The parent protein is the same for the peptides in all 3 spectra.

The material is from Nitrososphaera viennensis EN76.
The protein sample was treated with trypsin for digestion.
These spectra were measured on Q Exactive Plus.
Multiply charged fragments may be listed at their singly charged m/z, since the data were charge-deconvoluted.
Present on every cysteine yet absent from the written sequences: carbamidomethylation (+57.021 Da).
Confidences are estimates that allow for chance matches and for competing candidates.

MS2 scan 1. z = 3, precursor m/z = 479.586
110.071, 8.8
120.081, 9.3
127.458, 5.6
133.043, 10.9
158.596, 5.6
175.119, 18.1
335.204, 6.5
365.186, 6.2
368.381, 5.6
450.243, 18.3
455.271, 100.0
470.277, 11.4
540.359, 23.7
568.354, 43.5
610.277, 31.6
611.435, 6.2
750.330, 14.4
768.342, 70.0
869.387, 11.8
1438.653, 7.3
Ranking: {"RLGQLTGTCFQR": "99%"}
Annotation: 175.12 y1, 450.24 y3, 610.28 y4, 768.34 y6, 869.39 y7, 455.27 b4, 568.35 b5, 335.20 b6++, 750.33 y6-H2O, 540.36 a5, 120.08 Imm-F, 133.04 Imm-C(cam)

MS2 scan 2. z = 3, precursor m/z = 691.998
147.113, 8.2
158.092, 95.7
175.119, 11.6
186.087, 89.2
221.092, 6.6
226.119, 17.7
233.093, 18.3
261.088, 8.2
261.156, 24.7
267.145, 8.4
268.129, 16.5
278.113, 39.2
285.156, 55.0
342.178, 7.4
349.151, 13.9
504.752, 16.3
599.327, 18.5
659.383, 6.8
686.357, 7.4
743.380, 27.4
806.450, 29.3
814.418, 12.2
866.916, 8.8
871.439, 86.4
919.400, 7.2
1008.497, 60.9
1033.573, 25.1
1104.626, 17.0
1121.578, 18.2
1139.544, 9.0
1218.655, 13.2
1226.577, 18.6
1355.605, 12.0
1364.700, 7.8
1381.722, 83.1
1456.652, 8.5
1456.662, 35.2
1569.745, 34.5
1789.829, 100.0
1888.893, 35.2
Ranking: {"NAVGYLTESMHGAGSPQAQR": "99%"}
Annotation: 175.12 y1, 599.33 y5, 686.36 y6, 743.38 y7, 814.42 y8, 871.44 y9, 1008.50 y10, 504.75 y10++, 1139.54 y11, 1226.58 y12, 1355.61 y13, 1456.66 y14, 1569.75 y15, 866.92 y16++, 1789.83 y17, 1888.89 y18, 186.09 b2, 285.16 b3, 342.18 b4, 267.15 b3-H2O, 268.13 b3-NH3, 158.09 a2, 221.09 GY internal, 226.12 PQ internal

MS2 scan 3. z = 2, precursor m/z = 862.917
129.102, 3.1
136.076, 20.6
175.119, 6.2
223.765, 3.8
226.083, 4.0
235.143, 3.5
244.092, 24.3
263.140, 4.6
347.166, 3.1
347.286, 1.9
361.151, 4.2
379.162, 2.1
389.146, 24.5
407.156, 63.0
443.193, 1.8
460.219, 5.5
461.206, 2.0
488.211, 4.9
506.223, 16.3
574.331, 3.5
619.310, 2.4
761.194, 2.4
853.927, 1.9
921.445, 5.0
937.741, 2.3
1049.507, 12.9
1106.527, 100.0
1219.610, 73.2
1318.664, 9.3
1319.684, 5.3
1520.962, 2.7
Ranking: {"ENYVIGGAMTDVKGDR": "99%"}
Annotation: 175.12 y1, 347.17 y3, 574.33 y5, 921.45 y8, 1049.51 y10, 1106.53 y11, 1219.61 y12, 244.09 b2, 407.16 b3, 506.22 b4, 619.31 b5, 226.08 b2-H2O, 389.15 b3-H2O, 488.21 b4-H2O, 379.16 a3, 235.14 YV-CO internal, 263.14 YV internal, 361.15 GAMT internal, 136.08 Imm-Y

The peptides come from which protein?
4-hydroxybutyryl-CoA dehydratase (NVIE_017160, A0A060HL93).

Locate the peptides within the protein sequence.
RLGQLTGTCFQR (90-101), ENYVIGGAMTDVKGDR (140-155), NAVGYLTESMHGAGSPQAQR (437-456).

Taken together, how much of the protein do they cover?
Coverage: 48 of 507 residues, 9%.